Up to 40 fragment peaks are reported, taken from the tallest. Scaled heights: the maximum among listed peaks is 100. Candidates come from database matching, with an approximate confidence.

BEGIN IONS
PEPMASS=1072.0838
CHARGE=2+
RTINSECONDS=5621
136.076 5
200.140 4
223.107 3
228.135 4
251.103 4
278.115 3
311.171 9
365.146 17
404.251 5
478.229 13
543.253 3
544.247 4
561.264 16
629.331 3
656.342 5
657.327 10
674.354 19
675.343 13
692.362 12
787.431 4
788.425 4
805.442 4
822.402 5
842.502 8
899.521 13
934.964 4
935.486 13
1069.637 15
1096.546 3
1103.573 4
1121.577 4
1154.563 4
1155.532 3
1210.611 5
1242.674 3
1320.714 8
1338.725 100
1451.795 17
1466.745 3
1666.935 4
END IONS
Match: SYNITLLPGDGIGPEVISVAK - very likely
Mods: none
Elemental formula: C97H159N23O31
Calculated mass: 2142.1572 Da
Precursor mass error: -2.0 ppm
Explained intensity: 77%
Neutral mass: 2142.153 Da
Order not shown by the fragments: S1-Y2, T5-L6, P8-D10, G11-I12, P14-I17, S18-K21
Fragment ions:
136.08  Imm-Y
200.14  y2-H2O
223.11  a2
228.14  int(NI)
251.10  b2
278.12  int(YN)
365.15  b3
404.25  y4
478.23  b4
561.26  b5-H2O
674.35  b6-H2O
675.34  b6-NH3
692.36  b6
787.43  b7-H2O
788.43  b7-NH3
805.44  b7
842.50  y8
899.52  y9
1069.64  y11
1320.71  y14-H2O
1338.73  y14
1451.80  y15

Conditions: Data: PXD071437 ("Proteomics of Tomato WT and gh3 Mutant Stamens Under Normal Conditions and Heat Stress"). The sample analysed here came from Solanum lycopersicum. Proteomes of tomato Micro-Tom wild type and gh3 mutant stamens are compared. Stamens from 10 mm buds were sampled under normal conditions and after 5 days of heat stress. The design tests genotype and heat effects. Sample details: strain: Micro-Tom; material: stamens from 10 mm floral buds. The digestion used trypsin. Acquisition was done on Q Exactive.